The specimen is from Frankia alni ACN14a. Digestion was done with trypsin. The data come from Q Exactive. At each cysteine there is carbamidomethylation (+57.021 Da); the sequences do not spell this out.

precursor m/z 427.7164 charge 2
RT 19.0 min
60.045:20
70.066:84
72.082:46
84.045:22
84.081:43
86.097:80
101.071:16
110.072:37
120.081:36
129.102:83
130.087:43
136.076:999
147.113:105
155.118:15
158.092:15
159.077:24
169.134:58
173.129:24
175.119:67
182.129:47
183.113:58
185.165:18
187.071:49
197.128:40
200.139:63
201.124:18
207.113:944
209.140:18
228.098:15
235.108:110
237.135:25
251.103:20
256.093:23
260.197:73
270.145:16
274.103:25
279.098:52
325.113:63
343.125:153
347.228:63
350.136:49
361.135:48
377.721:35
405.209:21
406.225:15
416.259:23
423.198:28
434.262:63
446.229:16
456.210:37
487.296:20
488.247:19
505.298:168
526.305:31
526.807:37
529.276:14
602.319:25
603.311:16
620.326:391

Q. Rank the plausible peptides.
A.
1. AYDASSIK (99%)

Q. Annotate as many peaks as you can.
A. 147.11: y1 | 260.20: y2 | 347.23: y3 | 434.26: y4 | 505.30: y5 | 620.33: y6 | 235.11: b2 | 350.14: b3 | 129.10: y1-H2O | 130.09: y1-NH3 | 602.32: y6-H2O | 207.11: a2 | 159.08: int(AS) | 173.13: int(SI-CO) | 183.11: int(SI-H2O) | 187.07: int(DA) | 201.12: int(SI) | 251.10: int(YD-CO) | 256.09: int(DAS-H2O) | 274.10: int(DAS) | 279.10: int(YD) | 361.14: int(DASS) | 60.05: immonium S | 84.08: immonium K-NH3 | 86.10: immonium L/I | 136.08: immonium Y

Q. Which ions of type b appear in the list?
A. b2 and b3.

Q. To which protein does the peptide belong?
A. DNA gyrase subunit B (gyrB, Q0RUP2), residues 14 to 21.

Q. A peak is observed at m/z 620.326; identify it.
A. Ion: y6. m/z: 620.326. Corresponds to the last 6 residues (DASSIK), charge 1+.